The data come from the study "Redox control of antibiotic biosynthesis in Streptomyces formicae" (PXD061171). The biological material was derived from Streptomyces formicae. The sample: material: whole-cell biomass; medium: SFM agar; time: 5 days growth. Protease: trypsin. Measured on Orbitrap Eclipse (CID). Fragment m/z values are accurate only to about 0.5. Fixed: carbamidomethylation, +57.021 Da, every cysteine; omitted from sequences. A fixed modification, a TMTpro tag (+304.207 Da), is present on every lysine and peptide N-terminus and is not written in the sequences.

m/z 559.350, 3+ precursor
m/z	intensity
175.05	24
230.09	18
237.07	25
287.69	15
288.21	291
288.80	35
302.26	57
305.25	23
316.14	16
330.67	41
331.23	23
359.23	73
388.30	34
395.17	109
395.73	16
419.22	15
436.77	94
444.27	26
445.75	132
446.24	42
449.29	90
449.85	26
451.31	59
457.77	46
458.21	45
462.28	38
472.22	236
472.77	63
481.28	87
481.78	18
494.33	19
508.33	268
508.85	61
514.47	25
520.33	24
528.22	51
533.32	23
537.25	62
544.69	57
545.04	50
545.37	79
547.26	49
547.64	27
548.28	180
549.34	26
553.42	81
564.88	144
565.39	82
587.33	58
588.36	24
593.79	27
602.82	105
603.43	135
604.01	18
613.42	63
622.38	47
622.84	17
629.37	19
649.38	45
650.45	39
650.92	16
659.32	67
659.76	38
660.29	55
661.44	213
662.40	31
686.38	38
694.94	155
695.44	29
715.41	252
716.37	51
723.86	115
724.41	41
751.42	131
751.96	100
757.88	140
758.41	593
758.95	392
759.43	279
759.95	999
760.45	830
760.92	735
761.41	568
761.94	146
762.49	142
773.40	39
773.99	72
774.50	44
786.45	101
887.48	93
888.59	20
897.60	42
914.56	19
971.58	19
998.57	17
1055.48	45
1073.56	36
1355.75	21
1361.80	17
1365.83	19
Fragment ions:
451.31 y_1
661.44 y_3
331.23 y_3(2+)
914.56 y_5
457.77 y_5(2+)
514.47 y_6(2+)
564.88 y_7(2+)
419.22 b_1
548.28 b_2
649.38 b_3
508.33 b_6(2+)
613.42 b_8(2+)
520.33 a_2
553.42 prec-18(3+)
549.34 b_2+i
662.40 y_3+i
ID: NETIPRPIK (probable, 90%)
Modifications: only the fixed ones
Molecular formula: C63[13C]14H132N16[15N]4O20
Monoisotopic mass: 1675.0278 Da
Explained intensity: 12%
Bond coverage: 6 of 8
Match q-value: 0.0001
Source protein: DNA-directed RNA polymerase subunit beta' (rpoC, A0ABY3WDV2)
Neutral mass: 1675.028 Da
Residues whose order the peaks leave open: P5-R6, P7-I8